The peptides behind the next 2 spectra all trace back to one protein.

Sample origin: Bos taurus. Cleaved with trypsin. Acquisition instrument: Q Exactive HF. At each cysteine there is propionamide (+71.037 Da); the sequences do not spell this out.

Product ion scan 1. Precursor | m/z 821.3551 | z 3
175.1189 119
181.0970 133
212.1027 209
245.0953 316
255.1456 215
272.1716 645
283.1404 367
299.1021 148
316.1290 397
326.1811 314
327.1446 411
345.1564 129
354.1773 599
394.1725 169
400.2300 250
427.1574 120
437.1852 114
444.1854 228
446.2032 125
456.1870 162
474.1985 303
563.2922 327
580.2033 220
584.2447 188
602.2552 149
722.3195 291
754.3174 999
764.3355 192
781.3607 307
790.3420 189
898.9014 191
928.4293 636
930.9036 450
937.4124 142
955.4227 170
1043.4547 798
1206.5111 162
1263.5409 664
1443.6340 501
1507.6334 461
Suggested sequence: GTWEQPGGAAPM(+15.99)GYDFW(+31.99)YQPR [85%]
Peaks accounted for:
175.1189 119 y1
181.0970 133 ?
212.1027 209 internal-PGG
245.0953 316 internal-PM(+15.99)
255.1456 215 y2-NH3
272.1716 645 y2
283.1404 367 internal-QPG
299.1021 148 ?
316.1290 397 internal-WE
326.1811 314 ?
327.1446 411 b3-H2O
345.1564 129 b3
354.1773 599 internal-PGGAA
394.1725 169 ?
400.2300 250 y3
427.1574 120 ?
437.1852 114 ?
444.1854 228 internal-WEQ
446.2032 125 a4
456.1870 162 b4-H2O
474.1985 303 b4
563.2922 327 y4
580.2033 220 internal-PM(+15.99)GYD
584.2447 188 b5-H2O
602.2552 149 b5
722.3195 291 y11-CH4SO++
754.3174 999 y11++
764.3355 192 y5-NH3
781.3607 307 y5
790.3420 189 ?
898.9014 191 y16-CH4SO++
928.4293 636 y6
930.9036 450 y16++
937.4124 142 b10-H2O
955.4227 170 b10
1043.4547 798 y7
1206.5111 162 y8
1263.5409 664 y9
1443.6340 501 y11-CH4SO
1507.6334 461 y11

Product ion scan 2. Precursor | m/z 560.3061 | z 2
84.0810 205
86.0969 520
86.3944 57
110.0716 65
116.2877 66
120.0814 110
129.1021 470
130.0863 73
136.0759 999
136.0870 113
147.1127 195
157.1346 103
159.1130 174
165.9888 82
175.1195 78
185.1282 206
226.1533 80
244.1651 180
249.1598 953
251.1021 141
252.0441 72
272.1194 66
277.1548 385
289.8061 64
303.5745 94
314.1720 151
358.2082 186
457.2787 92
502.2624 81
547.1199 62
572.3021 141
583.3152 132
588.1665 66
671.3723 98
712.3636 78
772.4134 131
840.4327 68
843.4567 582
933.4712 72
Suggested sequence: YLATVDVNPK [99%]
Peaks accounted for:
84.0810 205 imm(K-NH3)
86.0969 520 imm(L/I)
86.3944 57 ?
110.0716 65 ?
116.2877 66 ?
120.0814 110 ?
129.1021 470 y1-H2O
130.0863 73 y1-NH3
136.0759 999 imm(Y)
136.0870 113 ?
147.1127 195 y1
157.1346 103 internal-LA-CO
159.1130 174 ?
165.9888 82 ?
175.1195 78 ?
185.1282 206 internal-LA
226.1533 80 y2-H2O
244.1651 180 y2
249.1598 953 a2
251.1021 141 ?
252.0441 72 ?
272.1194 66 ?
277.1548 385 b2
289.8061 64 ?
303.5745 94 ?
314.1720 151 internal-VDV
358.2082 186 y3
457.2787 92 y4
502.2624 81 ?
547.1199 62 ?
572.3021 141 y5
583.3152 132 ?
588.1665 66 ?
671.3723 98 y6
712.3636 78 ?
772.4134 131 y7
840.4327 68 ?
843.4567 582 y8
933.4712 72 ?

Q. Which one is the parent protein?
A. Methanethiol oxidase (SELENBP1, Q2KJ32).

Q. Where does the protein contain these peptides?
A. YLATVDVNPK (43-52), GTWEQPGGAAPMGYDFWYQPR (175-195).

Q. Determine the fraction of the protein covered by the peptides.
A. 31 out of 472 residues (7%).